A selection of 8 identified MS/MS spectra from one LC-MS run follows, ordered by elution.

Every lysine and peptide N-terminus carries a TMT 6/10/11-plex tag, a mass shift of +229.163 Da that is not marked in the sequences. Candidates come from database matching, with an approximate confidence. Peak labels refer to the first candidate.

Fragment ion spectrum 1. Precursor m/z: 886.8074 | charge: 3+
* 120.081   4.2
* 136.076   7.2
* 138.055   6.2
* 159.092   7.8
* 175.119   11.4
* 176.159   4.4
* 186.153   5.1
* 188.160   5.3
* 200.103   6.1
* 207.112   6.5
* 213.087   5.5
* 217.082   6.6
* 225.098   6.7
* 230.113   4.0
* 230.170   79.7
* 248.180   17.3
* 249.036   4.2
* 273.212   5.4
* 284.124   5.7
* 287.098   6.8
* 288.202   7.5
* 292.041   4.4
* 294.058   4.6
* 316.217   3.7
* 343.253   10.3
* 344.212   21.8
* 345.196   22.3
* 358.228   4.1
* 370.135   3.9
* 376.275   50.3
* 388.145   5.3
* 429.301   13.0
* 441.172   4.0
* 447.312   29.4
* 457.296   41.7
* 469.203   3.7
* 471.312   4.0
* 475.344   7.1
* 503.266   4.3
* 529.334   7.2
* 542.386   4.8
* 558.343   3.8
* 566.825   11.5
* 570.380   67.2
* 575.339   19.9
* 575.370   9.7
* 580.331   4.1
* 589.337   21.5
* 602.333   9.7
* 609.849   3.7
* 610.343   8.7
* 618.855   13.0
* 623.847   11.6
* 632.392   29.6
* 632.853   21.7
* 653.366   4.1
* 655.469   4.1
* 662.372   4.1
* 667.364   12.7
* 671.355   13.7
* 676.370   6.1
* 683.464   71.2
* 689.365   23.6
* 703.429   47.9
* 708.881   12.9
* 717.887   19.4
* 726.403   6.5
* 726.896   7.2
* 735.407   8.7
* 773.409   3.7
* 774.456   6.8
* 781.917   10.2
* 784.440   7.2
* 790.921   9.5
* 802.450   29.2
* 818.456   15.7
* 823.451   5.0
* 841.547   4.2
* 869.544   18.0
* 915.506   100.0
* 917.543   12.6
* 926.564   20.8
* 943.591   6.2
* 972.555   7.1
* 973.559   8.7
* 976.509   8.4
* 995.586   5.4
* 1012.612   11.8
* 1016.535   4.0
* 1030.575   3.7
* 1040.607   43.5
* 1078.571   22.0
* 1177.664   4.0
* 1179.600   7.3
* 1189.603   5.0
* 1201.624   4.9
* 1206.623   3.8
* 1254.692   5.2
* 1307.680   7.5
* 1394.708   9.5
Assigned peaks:
376.275  y1
447.312  y2
575.370  y3
632.392  y4
703.429  y5
818.456  y6
915.506  y7
1078.571  y8
1206.623  y9
1307.680  y10
1394.708  y11
344.212  b1
457.296  b2
570.380  b3
683.464  b4
869.544  b5
926.564  b6
1040.607  b7
1177.664  b8
589.337  b8++
632.853  b9++
676.370  b10++
726.896  b11++
790.921  b12++
558.343  y3-NH3
1189.603  y9-NH3
580.331  b8-H2O++
623.847  b9-H2O++
667.364  b10-H2O++
717.887  b11-H2O++
781.917  b12-H2O++
316.217  a1
429.301  a2
542.386  a3
655.469  a4
841.547  a5
1012.612  a7
200.103  internal QA
213.087  internal PD
225.098  internal HS
230.113  internal TQ
284.124  internal PDA
469.203  internal PDAGQ
136.076  imm(Y)
159.092  imm(W)
230.170  intact tag
Interpretation: NIIIWGNHSSTQYPDAGQAK - very strong, 99%
Calculated mass: 2657.3967 Da; Precursor mass error: +1.4 ppm; Species: Drosophila melanogaster

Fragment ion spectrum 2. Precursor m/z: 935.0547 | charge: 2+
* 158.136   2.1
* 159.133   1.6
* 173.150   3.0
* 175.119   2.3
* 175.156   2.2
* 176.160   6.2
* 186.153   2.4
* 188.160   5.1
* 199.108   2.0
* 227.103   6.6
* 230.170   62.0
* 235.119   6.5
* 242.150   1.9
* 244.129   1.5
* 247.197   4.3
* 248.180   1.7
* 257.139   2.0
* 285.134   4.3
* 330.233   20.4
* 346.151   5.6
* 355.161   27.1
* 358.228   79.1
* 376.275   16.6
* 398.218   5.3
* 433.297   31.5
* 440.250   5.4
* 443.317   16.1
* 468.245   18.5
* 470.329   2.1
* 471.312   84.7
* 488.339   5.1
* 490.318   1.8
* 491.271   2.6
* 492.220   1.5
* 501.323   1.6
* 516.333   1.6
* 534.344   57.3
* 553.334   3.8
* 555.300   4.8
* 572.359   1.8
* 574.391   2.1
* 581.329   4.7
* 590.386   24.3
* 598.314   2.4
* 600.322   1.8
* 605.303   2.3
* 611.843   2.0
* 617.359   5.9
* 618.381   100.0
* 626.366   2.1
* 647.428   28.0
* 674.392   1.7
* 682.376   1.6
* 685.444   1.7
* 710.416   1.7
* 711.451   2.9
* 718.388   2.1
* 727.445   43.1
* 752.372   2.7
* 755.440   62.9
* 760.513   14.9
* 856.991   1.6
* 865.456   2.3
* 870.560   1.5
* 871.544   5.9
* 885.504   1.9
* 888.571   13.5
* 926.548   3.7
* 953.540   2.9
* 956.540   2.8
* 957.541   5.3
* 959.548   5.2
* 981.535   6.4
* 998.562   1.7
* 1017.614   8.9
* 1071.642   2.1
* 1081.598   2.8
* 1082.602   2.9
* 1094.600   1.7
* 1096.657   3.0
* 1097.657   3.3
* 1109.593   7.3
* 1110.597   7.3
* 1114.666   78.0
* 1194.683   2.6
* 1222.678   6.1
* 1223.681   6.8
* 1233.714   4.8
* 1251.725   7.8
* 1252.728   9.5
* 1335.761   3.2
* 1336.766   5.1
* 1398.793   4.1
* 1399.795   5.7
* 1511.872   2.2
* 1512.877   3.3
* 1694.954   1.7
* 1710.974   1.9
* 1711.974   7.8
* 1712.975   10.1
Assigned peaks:
376.275  y1
433.297  y2
534.344  y3
647.428  y4
760.513  y5
888.571  y6
1017.614  y7
1114.666  y8
1251.725  y9
626.366  y9++
1398.793  y10
1511.872  y11
358.228  b1
471.312  b2
618.381  b3
755.440  b4
981.535  b6
491.271  b6++
1109.593  b7
555.300  b7++
1222.678  b8
611.843  b8++
1335.761  b9
516.333  y3-H2O
870.560  y6-H2O
871.544  y6-NH3
1096.657  y8-H2O
1233.714  y9-H2O
617.359  y9-H2O++
330.233  a1
443.317  a2
590.386  a3
727.445  a4
953.540  a6
1081.598  a7
1194.683  a8
926.548  precursor-NH3++
199.108  internal PE-CO
227.103  internal PE
235.119  internal HP
242.150  internal QL
257.139  internal FH-CO
285.134  internal FH
355.161  internal PEQ
398.218  internal LFH
468.245  internal PEQL
492.220  internal HPEQ
581.329  internal PEQLI
682.376  internal PEQLIT
230.170  intact tag
1082.602  a7 isotope
1097.657  y8-H2O isotope
1110.597  b7 isotope
1223.681  b8 isotope
1252.728  y9 isotope
1336.766  b9 isotope
1399.795  y10 isotope
1512.877  y11 isotope
Interpretation: QLFHPEQLITGK - very strong, 99%
Calculated mass: 1868.0926 Da; Precursor mass error: +1.2 ppm

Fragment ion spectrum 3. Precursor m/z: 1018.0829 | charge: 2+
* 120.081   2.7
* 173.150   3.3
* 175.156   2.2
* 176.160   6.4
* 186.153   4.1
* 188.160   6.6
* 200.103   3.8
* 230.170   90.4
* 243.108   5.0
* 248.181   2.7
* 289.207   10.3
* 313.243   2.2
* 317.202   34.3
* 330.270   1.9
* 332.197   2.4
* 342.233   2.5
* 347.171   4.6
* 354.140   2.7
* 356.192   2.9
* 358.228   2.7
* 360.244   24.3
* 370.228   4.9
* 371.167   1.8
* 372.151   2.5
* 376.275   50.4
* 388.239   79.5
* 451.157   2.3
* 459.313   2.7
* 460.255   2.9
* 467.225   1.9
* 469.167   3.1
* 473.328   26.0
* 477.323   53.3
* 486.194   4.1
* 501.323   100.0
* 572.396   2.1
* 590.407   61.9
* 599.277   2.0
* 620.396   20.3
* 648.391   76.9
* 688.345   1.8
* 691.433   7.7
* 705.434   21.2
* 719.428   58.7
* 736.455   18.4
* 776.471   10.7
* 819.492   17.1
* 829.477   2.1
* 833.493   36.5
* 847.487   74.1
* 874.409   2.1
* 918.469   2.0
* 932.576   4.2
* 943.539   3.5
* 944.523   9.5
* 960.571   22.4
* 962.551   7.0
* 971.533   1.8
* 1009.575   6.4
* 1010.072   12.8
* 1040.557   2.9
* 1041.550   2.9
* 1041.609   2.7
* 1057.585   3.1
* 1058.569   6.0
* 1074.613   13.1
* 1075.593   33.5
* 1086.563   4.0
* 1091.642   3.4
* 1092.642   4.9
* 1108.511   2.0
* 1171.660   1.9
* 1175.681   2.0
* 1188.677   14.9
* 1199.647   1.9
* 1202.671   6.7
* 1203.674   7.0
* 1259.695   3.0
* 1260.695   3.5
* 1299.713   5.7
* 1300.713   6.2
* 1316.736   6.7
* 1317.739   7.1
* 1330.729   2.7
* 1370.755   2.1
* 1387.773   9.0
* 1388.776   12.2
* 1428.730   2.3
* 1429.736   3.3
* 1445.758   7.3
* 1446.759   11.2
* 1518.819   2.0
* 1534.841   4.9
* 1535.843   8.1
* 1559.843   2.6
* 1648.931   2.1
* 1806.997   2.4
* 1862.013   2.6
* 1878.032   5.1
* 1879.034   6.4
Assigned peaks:
376.275  y1
477.323  y2
590.407  y3
705.434  y4
776.471  y5
833.493  y6
1075.593  y8
1188.677  y9
1316.736  y10
1387.773  y11
1534.841  y12
317.202  b1
388.239  b2
501.323  b3
648.391  b4
719.428  b5
847.487  b6
960.571  b7
1074.613  b8
1202.671  b9
1259.695  b10
1330.729  b11
1445.758  b12
459.313  y2-H2O
572.396  y3-H2O
944.523  y7-NH3
1058.569  y8-NH3
1171.660  y9-NH3
1299.713  y10-NH3
1370.755  y11-NH3
370.228  b2-H2O
829.477  b6-H2O
943.539  b7-NH3
1057.585  b8-NH3
1428.730  b12-NH3
289.207  a1
360.244  a2
473.328  a3
620.396  a4
691.433  a5
819.492  a6
932.576  a7
1009.575  precursor-NH3++
200.103  internal AQ
243.108  internal NQ
332.197  internal ALF
347.171  internal FAQ
356.192  internal QIN
371.167  internal NQGA
372.151  internal QGAD
460.255  internal LFAQ
120.081  imm(F)
230.170  intact tag
1010.072  precursor-NH3++ isotope
1203.674  b9 isotope
1260.695  b10 isotope
1300.713  y10-NH3 isotope
1317.739  y10 isotope
1388.776  y11 isotope
1429.736  b12-NH3 isotope
1446.759  b12 isotope
1535.843  y12 isotope
Interpretation: SALFAQINQGADITK - very strong, 99%
Calculated mass: 2034.1515 Da; Precursor mass error: -0.1 ppm; Species: Drosophila melanogaster

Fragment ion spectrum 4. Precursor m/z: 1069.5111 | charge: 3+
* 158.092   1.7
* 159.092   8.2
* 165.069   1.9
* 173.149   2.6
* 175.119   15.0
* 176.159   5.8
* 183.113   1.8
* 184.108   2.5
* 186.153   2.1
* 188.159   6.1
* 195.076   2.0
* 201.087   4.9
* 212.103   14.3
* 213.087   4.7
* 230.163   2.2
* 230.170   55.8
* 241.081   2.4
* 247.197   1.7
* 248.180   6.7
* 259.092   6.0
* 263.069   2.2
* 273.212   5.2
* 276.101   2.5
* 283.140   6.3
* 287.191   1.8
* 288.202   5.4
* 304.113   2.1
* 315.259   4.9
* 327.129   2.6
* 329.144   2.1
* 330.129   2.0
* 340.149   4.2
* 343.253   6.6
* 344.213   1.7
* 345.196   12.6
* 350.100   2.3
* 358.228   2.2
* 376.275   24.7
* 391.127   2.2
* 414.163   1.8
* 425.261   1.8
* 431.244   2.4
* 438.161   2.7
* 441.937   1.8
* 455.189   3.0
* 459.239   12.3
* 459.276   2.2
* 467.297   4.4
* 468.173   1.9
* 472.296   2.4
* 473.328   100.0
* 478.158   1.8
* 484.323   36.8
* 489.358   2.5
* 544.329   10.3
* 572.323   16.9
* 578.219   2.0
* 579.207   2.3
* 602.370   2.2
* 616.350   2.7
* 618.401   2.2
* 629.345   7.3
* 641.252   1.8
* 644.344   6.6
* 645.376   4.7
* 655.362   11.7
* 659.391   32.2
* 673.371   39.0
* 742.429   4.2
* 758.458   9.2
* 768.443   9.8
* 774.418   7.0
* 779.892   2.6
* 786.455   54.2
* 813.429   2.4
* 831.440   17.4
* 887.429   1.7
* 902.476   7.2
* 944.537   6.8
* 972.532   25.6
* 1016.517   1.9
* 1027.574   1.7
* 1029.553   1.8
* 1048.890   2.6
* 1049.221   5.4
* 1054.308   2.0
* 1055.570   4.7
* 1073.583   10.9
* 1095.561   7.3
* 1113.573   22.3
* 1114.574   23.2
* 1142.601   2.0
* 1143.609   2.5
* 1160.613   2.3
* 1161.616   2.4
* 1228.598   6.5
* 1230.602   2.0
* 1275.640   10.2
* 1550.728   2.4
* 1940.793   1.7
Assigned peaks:
376.275  y1
473.328  y2
602.370  y3
659.391  y4
774.418  y5
831.440  y6
902.476  y7
1016.517  y8
1113.573  y9
1228.598  y10
345.196  b1
459.239  b2
572.323  b3
673.371  b4
786.455  b5
972.532  b6
1073.583  b7
1160.613  b8
1275.640  b9
1550.728  b11
813.429  y6-H2O
1095.561  y9-H2O
655.362  b4-H2O
768.443  b5-H2O
1055.570  b7-H2O
1142.601  b8-H2O
431.244  a2
544.329  a3
645.376  a4
758.458  a5
944.537  a6
184.108  internal PN-CO
201.087  internal AE
212.103  internal PN
213.087  internal DP
241.081  internal EE-H2O
259.092  internal EE
263.069  internal DM[Oxidation]
276.101  internal M[Oxidation]Q
283.140  internal PNA
304.113  internal TSD
327.129  internal DPN
329.144  internal QAE
330.129  internal AEE
350.100  internal SDM[Oxidation]
391.127  internal DM[Oxidation]Q
455.189  internal PNAGD
478.158  internal SDM[Oxidation]Q
159.092  imm(W)
230.170  intact tag
1114.574  y9 isotope
1143.609  b8-H2O isotope
1161.616  b8 isotope
Interpretation: DNLTLWTSDM[Oxidation]QAEEVDPNAGDGEPK - very strong, 99%
Calculated mass: 3205.5127 Da; Precursor mass error: -0.4 ppm; Species: Drosophila melanogaster

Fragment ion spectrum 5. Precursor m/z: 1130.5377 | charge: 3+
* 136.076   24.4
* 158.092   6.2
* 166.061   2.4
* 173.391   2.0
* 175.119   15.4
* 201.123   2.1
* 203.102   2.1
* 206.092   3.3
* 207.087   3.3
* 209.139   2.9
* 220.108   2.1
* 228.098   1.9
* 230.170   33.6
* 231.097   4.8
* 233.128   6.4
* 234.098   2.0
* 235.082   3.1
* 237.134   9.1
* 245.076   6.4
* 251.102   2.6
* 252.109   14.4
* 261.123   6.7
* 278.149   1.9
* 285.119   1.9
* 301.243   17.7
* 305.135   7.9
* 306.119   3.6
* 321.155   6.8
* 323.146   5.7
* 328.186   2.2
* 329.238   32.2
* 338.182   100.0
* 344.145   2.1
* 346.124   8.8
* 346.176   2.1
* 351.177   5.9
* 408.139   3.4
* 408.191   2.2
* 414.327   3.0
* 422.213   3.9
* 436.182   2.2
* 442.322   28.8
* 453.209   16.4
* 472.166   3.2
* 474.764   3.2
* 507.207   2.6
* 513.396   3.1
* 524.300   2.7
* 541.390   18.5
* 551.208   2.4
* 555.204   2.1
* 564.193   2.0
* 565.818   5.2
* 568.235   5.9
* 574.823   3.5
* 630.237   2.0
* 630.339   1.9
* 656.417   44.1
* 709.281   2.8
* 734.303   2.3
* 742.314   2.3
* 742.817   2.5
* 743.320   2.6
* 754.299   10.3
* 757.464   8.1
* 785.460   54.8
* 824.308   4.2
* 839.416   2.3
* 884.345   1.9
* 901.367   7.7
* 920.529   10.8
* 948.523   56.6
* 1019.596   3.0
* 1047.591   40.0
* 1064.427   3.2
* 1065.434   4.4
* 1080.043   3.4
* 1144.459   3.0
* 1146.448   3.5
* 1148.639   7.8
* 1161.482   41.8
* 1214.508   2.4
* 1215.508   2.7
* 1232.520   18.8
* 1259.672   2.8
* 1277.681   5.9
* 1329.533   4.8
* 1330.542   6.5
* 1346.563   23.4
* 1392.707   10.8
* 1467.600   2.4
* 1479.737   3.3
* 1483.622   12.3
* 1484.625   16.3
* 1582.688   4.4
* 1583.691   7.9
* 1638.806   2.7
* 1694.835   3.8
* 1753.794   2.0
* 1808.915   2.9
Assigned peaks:
175.119  y1
338.182  y2
453.209  y3
568.235  y4
754.299  y6
901.367  y7
1064.427  y8
1161.482  y9
1232.520  y10
1346.563  y11
1483.622  y12
742.314  y12++
1582.688  y13
329.238  b1
442.322  b2
541.390  b3
656.417  b4
785.460  b5
948.523  b6
1047.591  b7
1148.639  b8
1277.681  b9
1392.707  b10
1479.737  b11
1694.835  b14
158.092  y1-NH3
321.155  y2-NH3
436.182  y3-NH3
551.208  y4-NH3
884.345  y7-NH3
1144.459  y9-NH3
1214.508  y10-H2O
1329.533  y11-NH3
1259.672  b9-H2O
301.243  a1
414.327  a2
513.396  a3
757.464  a5
920.529  a6
1019.596  a7
201.123  internal VT
203.102  internal TE-CO
209.139  internal VH-CO
231.097  internal TE
233.128  internal PY-CO
237.134  internal VH
245.076  internal DE
252.109  internal HN
261.123  internal PY
323.146  internal HNA
328.186  internal LVD
344.145  internal VDE
346.124  internal TED
351.177  internal VHN
408.139  internal DEY
408.191  internal PYF
422.213  internal VHNA
507.207  internal VDEY
709.281  internal PYFGED
136.076  imm(Y)
230.170  intact tag
742.817  y12++ isotope
743.320  y12++ 2nd isotope
1215.508  y10-H2O isotope
1330.542  y11-NH3 isotope
1484.625  y12 isotope
1583.691  y13 isotope
Interpretation: VLVDEYVTEDSGTGIVHNAPYFGEDDYR - very strong, 99%
Calculated mass: 3388.5938 Da; Precursor mass error: -0.8 ppm; Species: Drosophila melanogaster

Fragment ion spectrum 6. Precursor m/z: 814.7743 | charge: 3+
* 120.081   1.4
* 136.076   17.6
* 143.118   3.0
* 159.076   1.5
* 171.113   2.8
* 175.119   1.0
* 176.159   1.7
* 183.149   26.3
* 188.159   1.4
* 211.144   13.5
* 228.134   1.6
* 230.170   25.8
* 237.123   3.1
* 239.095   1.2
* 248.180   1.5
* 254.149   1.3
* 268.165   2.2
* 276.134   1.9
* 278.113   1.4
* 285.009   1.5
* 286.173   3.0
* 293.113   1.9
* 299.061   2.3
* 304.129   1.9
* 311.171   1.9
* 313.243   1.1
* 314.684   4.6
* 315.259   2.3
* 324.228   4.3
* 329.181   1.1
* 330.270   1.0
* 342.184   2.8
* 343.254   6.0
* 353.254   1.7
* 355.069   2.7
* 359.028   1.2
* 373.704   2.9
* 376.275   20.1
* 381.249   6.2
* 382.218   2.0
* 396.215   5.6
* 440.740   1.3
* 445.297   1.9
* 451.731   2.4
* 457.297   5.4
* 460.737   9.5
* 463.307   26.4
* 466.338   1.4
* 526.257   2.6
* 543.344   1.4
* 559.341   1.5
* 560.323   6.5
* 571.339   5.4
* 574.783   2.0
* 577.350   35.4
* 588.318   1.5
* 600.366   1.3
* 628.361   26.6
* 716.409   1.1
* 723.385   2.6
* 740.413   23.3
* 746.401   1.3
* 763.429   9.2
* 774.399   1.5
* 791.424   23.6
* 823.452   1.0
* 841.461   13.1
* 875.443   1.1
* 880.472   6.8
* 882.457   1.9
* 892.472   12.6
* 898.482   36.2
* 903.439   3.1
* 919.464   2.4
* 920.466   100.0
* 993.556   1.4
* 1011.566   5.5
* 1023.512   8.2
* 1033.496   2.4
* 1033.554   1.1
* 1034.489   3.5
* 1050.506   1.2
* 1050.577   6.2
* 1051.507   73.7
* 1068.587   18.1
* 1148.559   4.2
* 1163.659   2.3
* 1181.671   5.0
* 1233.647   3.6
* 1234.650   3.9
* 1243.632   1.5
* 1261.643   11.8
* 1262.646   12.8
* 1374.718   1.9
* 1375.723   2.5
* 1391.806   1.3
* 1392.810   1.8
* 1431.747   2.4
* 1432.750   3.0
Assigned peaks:
376.275  y1
463.307  y2
577.350  y3
740.413  y4
841.461  y5
898.482  y6
1011.566  y7
1068.587  y8
1181.671  y9
1391.806  y11
343.254  b1
457.297  b2
571.339  b3
628.361  b4
791.424  b5
920.466  b6
1051.507  b7
1148.559  b8
1261.643  b9
1374.718  b10
1431.747  b11
445.297  y2-H2O
559.341  y3-H2O
560.323  y3-NH3
723.385  y4-NH3
823.452  y5-H2O
880.472  y6-H2O
440.740  y6-H2O++
993.556  y7-H2O
1050.577  y8-H2O
1163.659  y9-H2O
774.399  b5-NH3
903.439  b6-NH3
1033.496  b7-H2O
1034.489  b7-NH3
1243.632  b9-H2O
315.259  a1
543.344  a3
600.366  a4
763.429  a5
892.472  a6
1023.512  a7
1233.647  a9
143.118  internal LG-CO
159.076  internal GT
171.113  internal LG
183.149  internal PI-CO
211.144  internal PI
228.134  internal GLG
278.113  internal YN
293.113  internal YE
324.228  internal PIL
329.181  internal GLGT
342.184  internal MPI
381.249  internal PILG
136.076  imm(Y)
230.170  intact tag
1234.650  a9 isotope
1262.646  b9 isotope
1375.723  b10 isotope
1392.810  y11 isotope
1432.750  b11 isotope
Interpretation: LNNGYEMPILGLGTYNSK - very strong, 99%
Calculated mass: 2441.3030 Da; Precursor mass error: -0.8 ppm; Species: Drosophila melanogaster

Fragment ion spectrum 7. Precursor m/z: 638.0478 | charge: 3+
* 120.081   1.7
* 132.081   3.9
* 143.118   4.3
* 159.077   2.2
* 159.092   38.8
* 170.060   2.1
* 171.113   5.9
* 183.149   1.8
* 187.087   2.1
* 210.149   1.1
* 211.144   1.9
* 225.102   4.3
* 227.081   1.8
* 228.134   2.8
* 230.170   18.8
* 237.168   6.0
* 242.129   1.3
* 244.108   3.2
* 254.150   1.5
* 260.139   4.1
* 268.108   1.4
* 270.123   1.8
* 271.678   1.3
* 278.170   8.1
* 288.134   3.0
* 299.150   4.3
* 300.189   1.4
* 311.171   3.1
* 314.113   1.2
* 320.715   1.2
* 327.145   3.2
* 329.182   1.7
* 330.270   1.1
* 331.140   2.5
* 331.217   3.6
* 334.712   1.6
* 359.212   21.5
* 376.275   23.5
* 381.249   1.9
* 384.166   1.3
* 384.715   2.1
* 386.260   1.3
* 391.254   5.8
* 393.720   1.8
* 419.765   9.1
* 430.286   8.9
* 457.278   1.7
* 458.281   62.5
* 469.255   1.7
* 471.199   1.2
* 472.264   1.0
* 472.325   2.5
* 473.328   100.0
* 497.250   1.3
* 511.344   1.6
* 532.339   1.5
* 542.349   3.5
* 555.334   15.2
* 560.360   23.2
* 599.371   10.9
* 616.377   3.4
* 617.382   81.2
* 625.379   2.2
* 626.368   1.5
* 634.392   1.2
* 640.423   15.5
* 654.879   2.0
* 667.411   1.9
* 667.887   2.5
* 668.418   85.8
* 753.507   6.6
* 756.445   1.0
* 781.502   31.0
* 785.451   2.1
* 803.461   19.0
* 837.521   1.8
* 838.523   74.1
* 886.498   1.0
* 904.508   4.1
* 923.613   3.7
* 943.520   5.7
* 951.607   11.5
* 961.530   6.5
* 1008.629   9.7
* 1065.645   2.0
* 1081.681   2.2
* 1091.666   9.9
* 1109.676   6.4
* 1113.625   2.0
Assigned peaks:
376.275  y1
473.328  y2
237.168  y2++
560.360  y3
617.382  y4
803.461  y5
904.508  y6
961.530  y7
359.212  b1
458.281  b2
555.334  b3
668.418  b4
781.502  b5
838.523  b6
951.607  b7
1008.629  b8
1109.676  b9
542.349  y3-H2O
271.678  y3-H2O++
599.371  y4-H2O
300.189  y4-H2O++
785.451  y5-H2O
393.720  y5-NH3++
886.498  y6-H2O
943.520  y7-H2O
472.264  y7-H2O++
1113.625  y9-H2O
1091.666  b9-H2O
331.217  a1
430.286  a2
640.423  a4
753.507  a5
923.613  a7
1081.681  a9
143.118  internal IG-CO
159.077  internal GT
171.113  internal IG
183.149  internal PI-CO
211.144  internal PI
228.134  internal GLG
244.108  internal WG
260.139  internal TW-CO
270.123  internal TW-H2O
288.134  internal TW
329.182  internal GLGT
331.140  internal WGS
381.249  internal PIIG
159.092  imm(W)
230.170  intact tag
Interpretation: EVPIIGLGTWGSPK - very strong, 99%
Calculated mass: 1911.1235 Da; Precursor mass error: -1.0 ppm; Species: Drosophila melanogaster

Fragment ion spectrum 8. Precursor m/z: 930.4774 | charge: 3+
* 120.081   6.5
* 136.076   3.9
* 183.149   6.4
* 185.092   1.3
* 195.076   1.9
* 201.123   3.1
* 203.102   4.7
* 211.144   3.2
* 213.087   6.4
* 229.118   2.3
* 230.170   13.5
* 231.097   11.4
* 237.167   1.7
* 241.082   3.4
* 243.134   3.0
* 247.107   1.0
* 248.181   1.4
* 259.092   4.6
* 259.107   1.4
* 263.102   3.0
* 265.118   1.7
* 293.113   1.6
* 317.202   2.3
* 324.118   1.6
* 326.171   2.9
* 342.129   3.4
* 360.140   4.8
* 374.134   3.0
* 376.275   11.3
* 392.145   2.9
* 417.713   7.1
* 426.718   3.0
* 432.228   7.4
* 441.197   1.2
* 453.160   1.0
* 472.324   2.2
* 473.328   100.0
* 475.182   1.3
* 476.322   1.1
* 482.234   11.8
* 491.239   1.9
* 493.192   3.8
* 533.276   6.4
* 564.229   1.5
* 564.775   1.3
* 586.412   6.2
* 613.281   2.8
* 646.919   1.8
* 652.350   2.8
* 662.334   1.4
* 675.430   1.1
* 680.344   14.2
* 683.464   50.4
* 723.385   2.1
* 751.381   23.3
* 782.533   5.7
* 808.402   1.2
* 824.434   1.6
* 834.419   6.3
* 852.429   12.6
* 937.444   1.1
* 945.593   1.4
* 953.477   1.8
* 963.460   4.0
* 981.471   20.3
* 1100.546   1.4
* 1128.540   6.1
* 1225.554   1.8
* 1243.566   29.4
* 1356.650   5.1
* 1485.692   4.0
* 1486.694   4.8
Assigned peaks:
376.275  y1
473.328  y2
237.167  y2++
586.412  y3
683.464  y4
782.533  y5
945.593  y6
317.202  b1
432.228  b2
533.276  b3
680.344  b4
751.381  b5
852.429  b6
981.471  b7
1128.540  b8
1243.566  b9
1356.650  b10
1485.692  b11
662.334  b4-H2O
834.419  b6-H2O
963.460  b7-H2O
1225.554  b9-H2O
652.350  a4
723.385  a5
824.434  a6
953.477  a7
1100.546  a8
183.149  internal PL-CO
201.123  internal DL-CO
203.102  internal TE-CO
211.144  internal PL
213.087  internal TE-H2O
229.118  internal DL
231.097  internal TE
241.082  internal EE-H2O
243.134  internal LE
259.092  internal EE
263.102  internal FD
265.118  internal EY-CO
293.113  internal EY
342.129  internal ETE-H2O
360.140  internal ETE
374.134  internal EFD-H2O
392.145  internal EFD
493.192  internal TEFD
120.081  imm(F)
136.076  imm(Y)
230.170  intact tag
1486.694  b11 isotope
Interpretation: SDTFATEFDLETEEYVPLPK - very strong, 99%
Calculated mass: 2788.4101 Da; Precursor mass error: +0.1 ppm; Species: Drosophila melanogaster

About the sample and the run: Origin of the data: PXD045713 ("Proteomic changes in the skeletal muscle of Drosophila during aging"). The sample was prepared from Drosophila melanogaster. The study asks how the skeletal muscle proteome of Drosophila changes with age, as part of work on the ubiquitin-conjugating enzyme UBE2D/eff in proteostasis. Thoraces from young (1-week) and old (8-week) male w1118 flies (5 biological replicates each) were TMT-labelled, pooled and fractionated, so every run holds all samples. Sample conditions: run type: fraction series; strain: w1118; material: thorax (skeletal muscle), male; mixed conditions: age 1 week and 8 weeks; fraction: 7. Cleavage enzyme: trypsin. Instrument: Orbitrap Fusion (fragmentation by HCD).